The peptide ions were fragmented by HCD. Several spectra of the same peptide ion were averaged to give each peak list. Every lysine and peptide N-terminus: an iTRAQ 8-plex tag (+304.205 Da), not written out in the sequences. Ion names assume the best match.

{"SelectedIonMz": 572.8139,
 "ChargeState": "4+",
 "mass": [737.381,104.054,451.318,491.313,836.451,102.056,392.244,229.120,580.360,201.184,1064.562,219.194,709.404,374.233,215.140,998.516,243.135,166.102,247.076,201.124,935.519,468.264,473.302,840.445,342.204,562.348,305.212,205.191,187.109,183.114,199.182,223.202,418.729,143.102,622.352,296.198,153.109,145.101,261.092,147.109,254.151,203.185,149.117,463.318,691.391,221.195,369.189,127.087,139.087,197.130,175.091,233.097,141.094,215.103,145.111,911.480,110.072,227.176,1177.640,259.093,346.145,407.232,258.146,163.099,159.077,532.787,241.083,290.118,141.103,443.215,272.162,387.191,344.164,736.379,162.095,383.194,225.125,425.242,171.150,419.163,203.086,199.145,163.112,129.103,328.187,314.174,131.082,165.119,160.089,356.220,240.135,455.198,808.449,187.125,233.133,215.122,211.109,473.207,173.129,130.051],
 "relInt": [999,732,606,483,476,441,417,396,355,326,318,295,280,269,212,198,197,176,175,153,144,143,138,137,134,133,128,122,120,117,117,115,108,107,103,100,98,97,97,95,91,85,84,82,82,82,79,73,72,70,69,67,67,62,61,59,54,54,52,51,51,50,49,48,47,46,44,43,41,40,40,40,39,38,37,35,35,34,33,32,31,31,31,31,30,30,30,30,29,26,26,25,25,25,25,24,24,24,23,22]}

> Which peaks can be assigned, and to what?
451.318	y1 +K
580.360	y2 +E
709.404	y3 +E
840.445	y4 +M
911.480	y5 +A
998.516	y6 +S
392.244	b1 +S
491.313	b2 +V
622.352	b3 +M
737.381	b4 +D
836.451	b5 +V
935.519	b6 +V
1064.562	b7 +E
1177.640	b8 +L
562.348	y2-H2O
691.391	y3-H2O
473.302	b2-H2O
463.318	a2
808.449	a5
131.082	internal SA-CO
159.077	internal SA
171.150	internal VV-CO
173.129	internal IS-CO
175.091	internal AM-CO
183.114	internal IS-H2O
187.109	internal DV-CO
199.145	internal VV
199.182	internal LI-CO
201.124	internal IS
203.086	internal AM
211.109	internal VE-H2O
215.103	internal DV
215.140	internal EL-CO
225.125	internal EL-H2O
227.176	internal LI
229.120	internal VE
233.097	internal ME-CO
241.083	internal EE-H2O
243.135	internal EL
247.076	internal MD
254.151	internal ISA-H2O
259.093	internal EE
261.092	internal ME
272.162	internal ISA
290.118	internal SAM
314.174	internal DVV
328.187	internal VVE
342.204	internal VEL
346.145	internal VMD
356.220	internal ELI
419.163	internal SAME
443.215	internal DVVE
102.056	Imm-E
104.054	Imm-M
305.212	tag ion

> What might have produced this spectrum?
SVMDVVELISAMEEK
How sure: high, 99%

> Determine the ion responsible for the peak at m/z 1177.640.
The ion b8 gives the peak at m/z 1177.640; it corresponds to the first 8 residues (SVMDVVEL), charge 1+.

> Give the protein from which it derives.
Large ribosomal subunit protein bL12 (rplL, P0A7K2), residues 16 to 30.